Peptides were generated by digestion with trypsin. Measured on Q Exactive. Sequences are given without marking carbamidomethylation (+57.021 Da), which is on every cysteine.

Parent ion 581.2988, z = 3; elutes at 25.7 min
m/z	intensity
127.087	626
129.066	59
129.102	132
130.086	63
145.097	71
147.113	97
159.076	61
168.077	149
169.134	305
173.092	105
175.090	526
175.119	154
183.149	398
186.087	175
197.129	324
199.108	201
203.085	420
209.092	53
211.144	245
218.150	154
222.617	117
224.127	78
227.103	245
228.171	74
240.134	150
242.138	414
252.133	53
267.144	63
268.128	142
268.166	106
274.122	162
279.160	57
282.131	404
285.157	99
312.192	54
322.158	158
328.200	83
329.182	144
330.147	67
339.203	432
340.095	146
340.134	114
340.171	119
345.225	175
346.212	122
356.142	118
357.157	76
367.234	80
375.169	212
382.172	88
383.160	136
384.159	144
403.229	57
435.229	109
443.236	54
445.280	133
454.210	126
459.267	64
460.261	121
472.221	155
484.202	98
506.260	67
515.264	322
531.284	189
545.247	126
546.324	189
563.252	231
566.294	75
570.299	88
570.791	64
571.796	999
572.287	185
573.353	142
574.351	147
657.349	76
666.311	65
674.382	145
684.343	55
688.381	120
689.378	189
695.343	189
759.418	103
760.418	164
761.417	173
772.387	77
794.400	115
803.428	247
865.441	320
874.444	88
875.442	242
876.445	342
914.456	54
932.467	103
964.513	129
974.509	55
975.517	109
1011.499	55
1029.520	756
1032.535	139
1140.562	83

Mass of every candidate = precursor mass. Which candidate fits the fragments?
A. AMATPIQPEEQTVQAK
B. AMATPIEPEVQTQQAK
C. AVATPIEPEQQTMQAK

The answer is A, AMATPIQPEEQTVQAK. Totals of matched b and y ions: 14 for A, 7 for B and 3 for C.

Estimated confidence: confident, 99%
Ions assigned:
129.102 y1-H2O
130.086 y1-NH3
147.113 y1
175.090 a2
203.085 b2
218.150 y2
274.122 b3
312.192 internal-TPI
328.200 y3-H2O
329.182 y3-NH3
339.203 internal-PIQ
346.212 y3
356.142 internal-PEE
357.157 b4-H2O
375.169 b4
445.280 y4
454.210 b5-H2O
472.221 b5
484.202 internal-QPEE
506.260 y9-H2O²⁺
515.264 y9²⁺
546.324 y5
674.382 y6
803.428 y7
914.456 y8-H2O
932.467 y8
1029.520 y9
1140.562 y10-NH3